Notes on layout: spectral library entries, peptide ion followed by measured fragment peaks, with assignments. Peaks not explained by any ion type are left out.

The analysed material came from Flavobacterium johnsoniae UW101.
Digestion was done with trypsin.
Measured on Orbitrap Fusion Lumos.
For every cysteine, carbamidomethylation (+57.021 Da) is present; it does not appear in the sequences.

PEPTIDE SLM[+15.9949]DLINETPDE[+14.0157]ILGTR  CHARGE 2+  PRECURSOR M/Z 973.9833
peak 1258.62 I=100 (y11)
peak 914.49 I=73 (y8)
peak 1015.54 I=65 (y9)
peak 263.07 I=63 (M[+15.9949]D internal)
peak 702.41 I=61 (y6)
peak 1371.70 I=47 (y12)
peak 376.15 I=45 (LM[+15.9949]D internal)
peak 463.18 I=43 (b4)
peak 1144.58 I=39 (y10)
peak 333.19 I=26 (y3)
peak 173.13 I=20 (a2)
peak 446.27 I=20 (y4)
peak 1241.60 I=18 (y11-NH3)
peak 445.17 I=18 (b4-H2O)
peak 548.27 I=16 (a5)
peak 175.12 I=16 (y1)
peak 1599.81 I=16 (y14)
peak 201.12 I=16 (b2)
peak 356.14 I=15 (PDE[+14.0157] internal)
peak 558.26 I=13 (b5-H2O)
peak 1354.68 I=12 (y12-NH3)
peak 576.27 I=11 (b5)
peak 348.16 I=11 (b3)
peak 1484.79 I=11 (y13)
peak 1126.57 I=11 (y10-H2O)
peak 559.35 I=10 (y5)
peak 489.24 I=9 (LM[+15.9949]DL internal)
peak 469.23 I=9 (PDE[+14.0157]I internal)
peak 1240.61 I=9 (y11-H2O)
peak 512.27 I=8 (b5-CH4SO)
peak 261.12 I=7 (LM[+15.9949] internal)
peak 341.22 I=6 (LIN internal)
Probability: 0.90

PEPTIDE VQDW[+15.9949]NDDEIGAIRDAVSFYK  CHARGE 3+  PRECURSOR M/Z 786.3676
peak 310.17 I=100 (y2)
peak 1226.64 I=88 (y11)
peak 228.13 I=86 (b2)
peak 211.11 I=66 (b2-NH3)
peak 544.27 I=58 (y4)
peak 1065.49 I=56 (y18 2+)
peak 244.09 I=53 (QD internal)
peak 998.97 I=51 (y17-H2O 2+)
peak 343.16 I=47 (b3)
peak 907.44 I=35 (y16 2+ isotope)
peak 1339.72 I=32 (y12)
peak 792.91 I=29 (y14 2+ isotope)
peak 457.24 I=27 (y3)
peak 906.94 I=26 (y16 2+)
peak 613.83 I=25 (y11 2+)
peak 849.92 I=23 (y15 2+)
peak 318.11 I=22 (DW[+15.9949] internal)
peak 792.40 I=21 (y14 2+)
peak 985.51 I=20 (y8)
peak 734.89 I=20 (y13 2+)
peak 474.14 I=18 (NDDE internal)
peak 292.16 I=17 (y2-H2O)
peak 714.38 I=17 (y6)
peak 1583.80 I=17 (y14)
peak 1468.77 I=17 (y13)
peak 1209.62 I=16 (y11-NH3)
peak 1698.83 I=14 (y15)
peak 725.89 I=13 (y13-H2O 2+)
peak 207.11 I=13 (SF-CO internal)
peak 670.37 I=13 (y12 2+)
peak 326.13 I=12 (b3-NH3)
peak 1169.62 I=12 (y10)
peak 290.11 I=11 (DW[+15.9949]-CO internal)
peak 547.17 I=11 (DW[+15.9949]ND internal)
peak 360.10 I=11 (DDE internal)
peak 1056.48 I=10 (y18-H2O 2+)
peak 643.35 I=9 (y5)
peak 317.12 I=9 (W[+15.9949]N internal)
peak 200.14 I=9 (a2)
peak 235.11 I=8 (SF internal)
peak 898.42 I=8 (b16-H2O 2+)
Probability: 0.90

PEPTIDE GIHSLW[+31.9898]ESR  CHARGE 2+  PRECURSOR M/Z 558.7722
peak 809.37 I=100 (y6)
peak 110.07 I=89 (imm(H))
peak 262.15 I=39 (y2)
peak 473.72 I=37 (y7 2+)
peak 722.34 I=36 (y5)
peak 464.72 I=32 (y7-H2O 2+)
peak 290.16 I=27 (b3-H2O)
peak 391.19 I=25 (y3)
peak 946.43 I=24 (y7)
peak 609.26 I=23 (y4)
peak 143.12 I=19 (a2)
peak 175.12 I=19 (y1)
peak 791.36 I=18 (y6-H2O)
peak 377.19 I=11 (b4-H2O)
peak 308.17 I=9 (b3)
peak 490.28 I=9 (b5-H2O)
Probability: 0.90

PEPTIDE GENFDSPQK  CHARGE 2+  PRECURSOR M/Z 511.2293
peak 159.08 I=100 (a2)
peak 372.22 I=96 (y3)
peak 835.39 I=87 (y7)
peak 574.28 I=83 (y5)
peak 459.25 I=81 (y4)
peak 187.07 I=75 (b2)
peak 721.35 I=60 (y6)
peak 129.10 I=44 (y1-H2O)
peak 147.11 I=43 (y1)
peak 226.12 I=35 (PQ internal)
peak 818.36 I=34 (y7-NH3)
peak 234.12 I=29 (NF-CO internal)
peak 301.11 I=22 (b3)
peak 130.09 I=21 (y1-NH3)
peak 258.14 I=19 (y2-NH3)
peak 120.08 I=15 (imm(F))
peak 275.17 I=12 (y2)
peak 262.12 I=12 (NF internal)
peak 556.27 I=10 (y5-H2O)
peak 226.08 I=8 (EN-H2O internal)
peak 441.24 I=8 (y4-H2O)
peak 101.07 I=7 (imm(Q))
peak 354.21 I=7 (y3-H2O)
peak 102.05 I=6 (imm(E))
peak 502.22 I=6 (precursor-H2O 2+)
peak 257.16 I=5 (y2-H2O)
peak 185.09 I=5 (SP internal)
peak 355.20 I=5 (y3-NH3)
peak 448.18 I=5 (b4)
peak 703.33 I=5 (y6-H2O)
peak 244.09 I=5 (EN internal)
peak 198.12 I=4 (PQ-CO internal)
peak 273.12 I=4 (a3)
Probability: 0.99